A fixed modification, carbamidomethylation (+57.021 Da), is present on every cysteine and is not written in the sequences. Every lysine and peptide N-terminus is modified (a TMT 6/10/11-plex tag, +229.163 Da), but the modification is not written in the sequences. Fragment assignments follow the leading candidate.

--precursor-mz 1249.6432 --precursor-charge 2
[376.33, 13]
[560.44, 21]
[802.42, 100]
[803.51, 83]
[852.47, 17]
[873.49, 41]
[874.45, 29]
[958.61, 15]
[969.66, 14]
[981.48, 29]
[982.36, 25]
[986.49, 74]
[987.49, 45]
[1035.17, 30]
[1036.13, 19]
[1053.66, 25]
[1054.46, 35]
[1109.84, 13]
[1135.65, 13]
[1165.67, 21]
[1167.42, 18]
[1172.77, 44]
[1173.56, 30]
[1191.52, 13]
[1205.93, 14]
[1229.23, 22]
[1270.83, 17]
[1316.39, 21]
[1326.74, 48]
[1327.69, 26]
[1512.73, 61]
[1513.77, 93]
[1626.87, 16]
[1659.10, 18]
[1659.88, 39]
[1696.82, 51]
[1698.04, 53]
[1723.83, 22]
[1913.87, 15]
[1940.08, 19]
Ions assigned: y1 = 376.33, y3 = 560.44, y5 = 852.47, y7 = 1053.66, y10 = 1326.74, y11 = 1512.73, y13 = 1696.82, b5 = 802.42, b6 = 873.49, b7 = 986.49, b8 = 1172.77, y8-NH3 = 1165.67, b7-NH3 = 969.66, a7 = 958.61, b6 isotope = 874.45, b7 isotope = 987.49, y10 isotope = 1327.69
Candidates, best first:
#1 ENITDAIWGSESNYEAIK: secure, 99%
Molecular formula: C105[13C]8H174N24[15N]2O37 | Mass error: -1.0 ppm | Share of listed intensity explained: 49% | Precursor neutral mass: 2497.272 Da

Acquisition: Biological source: Homo sapiens. The sample: fraction: 2. The proteins were cleaved with trypsin. The peptide ions were fragmented by CID; the mass spectrometer was Orbitrap Fusion Lumos. Low-resolution MS/MS; allow 0.5 m/z on fragment masses.